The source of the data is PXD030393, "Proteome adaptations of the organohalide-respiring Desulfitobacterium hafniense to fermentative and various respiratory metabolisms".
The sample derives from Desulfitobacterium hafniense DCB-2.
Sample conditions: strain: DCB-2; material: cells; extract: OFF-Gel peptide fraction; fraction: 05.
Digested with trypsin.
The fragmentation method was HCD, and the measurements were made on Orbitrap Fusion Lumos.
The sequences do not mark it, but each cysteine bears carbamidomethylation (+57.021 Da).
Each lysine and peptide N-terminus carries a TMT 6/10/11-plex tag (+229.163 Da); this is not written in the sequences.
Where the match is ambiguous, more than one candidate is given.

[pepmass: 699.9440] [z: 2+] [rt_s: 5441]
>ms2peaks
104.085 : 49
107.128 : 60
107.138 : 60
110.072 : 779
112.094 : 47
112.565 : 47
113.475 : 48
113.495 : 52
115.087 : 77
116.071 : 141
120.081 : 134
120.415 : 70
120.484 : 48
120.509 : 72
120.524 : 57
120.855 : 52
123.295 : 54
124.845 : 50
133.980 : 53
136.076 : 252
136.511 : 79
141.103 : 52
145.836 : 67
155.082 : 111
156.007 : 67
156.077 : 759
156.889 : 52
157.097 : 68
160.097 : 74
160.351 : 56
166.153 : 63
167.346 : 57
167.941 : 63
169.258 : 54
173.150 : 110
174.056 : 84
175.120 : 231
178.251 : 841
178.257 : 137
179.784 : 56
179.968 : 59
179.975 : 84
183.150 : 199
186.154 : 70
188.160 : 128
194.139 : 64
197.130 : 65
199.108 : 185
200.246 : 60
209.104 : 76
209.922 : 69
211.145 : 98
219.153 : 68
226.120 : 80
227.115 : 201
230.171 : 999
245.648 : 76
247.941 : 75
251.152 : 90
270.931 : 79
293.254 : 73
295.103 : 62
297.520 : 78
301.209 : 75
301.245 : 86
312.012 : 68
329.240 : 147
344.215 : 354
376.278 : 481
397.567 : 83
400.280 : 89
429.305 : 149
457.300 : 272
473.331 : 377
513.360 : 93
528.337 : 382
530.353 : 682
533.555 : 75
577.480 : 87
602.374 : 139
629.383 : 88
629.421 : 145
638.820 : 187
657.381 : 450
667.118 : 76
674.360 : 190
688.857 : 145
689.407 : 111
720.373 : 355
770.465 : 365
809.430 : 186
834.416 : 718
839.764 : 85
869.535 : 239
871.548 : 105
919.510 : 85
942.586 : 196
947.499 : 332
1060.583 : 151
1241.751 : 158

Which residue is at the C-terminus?
K, lysine.

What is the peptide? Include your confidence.
NIAELVGPK [very strong, 99%]

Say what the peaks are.
376.278: y1 | 473.331: y2 | 530.353: y3 | 629.421: y4 | 871.548: y6 | 942.586: y7 | 344.215: b1 | 457.300: b2 | 528.337: b3 | 657.381: b4 | 770.465: b5 | 869.535: b6 | 429.305: a2 | 629.383: a4 | 230.171: tag ion

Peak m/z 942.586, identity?
Assignment for m/z 942.586: y7, i.e. the last 7 residues (AELVGPK), charge 1+.

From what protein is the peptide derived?
Methyltransferase domain-containing protein (Dhaf_4259, B8FUJ4), residues 25 to 33.